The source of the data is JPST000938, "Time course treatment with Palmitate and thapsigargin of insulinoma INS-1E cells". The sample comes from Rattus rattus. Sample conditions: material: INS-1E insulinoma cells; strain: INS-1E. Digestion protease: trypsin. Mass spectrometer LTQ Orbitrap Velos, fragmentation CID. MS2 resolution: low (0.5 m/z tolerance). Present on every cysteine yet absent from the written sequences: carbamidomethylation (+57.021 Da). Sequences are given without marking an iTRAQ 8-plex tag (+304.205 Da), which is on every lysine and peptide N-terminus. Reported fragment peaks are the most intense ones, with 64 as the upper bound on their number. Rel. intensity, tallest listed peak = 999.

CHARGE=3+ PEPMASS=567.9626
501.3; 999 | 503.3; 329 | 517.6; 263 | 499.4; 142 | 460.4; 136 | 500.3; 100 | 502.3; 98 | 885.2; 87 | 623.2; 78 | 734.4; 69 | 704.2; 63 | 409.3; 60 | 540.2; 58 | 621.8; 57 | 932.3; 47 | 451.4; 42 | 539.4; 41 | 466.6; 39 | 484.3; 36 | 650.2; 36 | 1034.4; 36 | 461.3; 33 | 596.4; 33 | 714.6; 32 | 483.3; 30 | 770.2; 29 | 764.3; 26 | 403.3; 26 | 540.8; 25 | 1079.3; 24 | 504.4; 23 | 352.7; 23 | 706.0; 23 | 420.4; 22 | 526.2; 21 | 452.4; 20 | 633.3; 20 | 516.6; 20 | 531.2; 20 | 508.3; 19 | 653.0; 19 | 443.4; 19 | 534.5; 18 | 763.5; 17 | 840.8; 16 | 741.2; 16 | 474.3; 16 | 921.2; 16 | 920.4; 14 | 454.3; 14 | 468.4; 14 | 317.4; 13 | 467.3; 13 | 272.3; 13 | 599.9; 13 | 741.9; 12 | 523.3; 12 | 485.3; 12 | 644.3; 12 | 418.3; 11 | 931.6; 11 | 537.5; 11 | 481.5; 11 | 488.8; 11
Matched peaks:
  460.4 y(4)
  623.2 y(5) +Y
  770.2 y(6) +F
  885.2 y(7) +D
  499.4 y(8)^2+ +L
  633.3 b(3) +AQE
  704.2 b(4) +A
  932.3 b(6) +LD
  466.6 b(6)^2+
  1079.3 b(7) +F
  540.2 b(7)^2+
  621.8 b(8)^2+ +Y
  650.2 b(9)^2+ +G
  714.6 b(10)^2+ +E
  764.3 b(11)^2+ +V
  461.3 y(4) isotope
Candidate peptides:
* AQEALDFYGEVR (confident)
PTMs: only the fixed ones
Monoisotopic mass: 1700.8677 Da
Error: -1.0 ppm
Cleavages seen: 9 of 11
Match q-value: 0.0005
Protein: Phosphatidylinositol 3,4,5-trisphosphate 3-phosphatase and dual-specificity protein phosphatase PTEN (Pten, O54857)
Neutral mass: 1700.866 Da
Residues the ladder does not order: A1-E3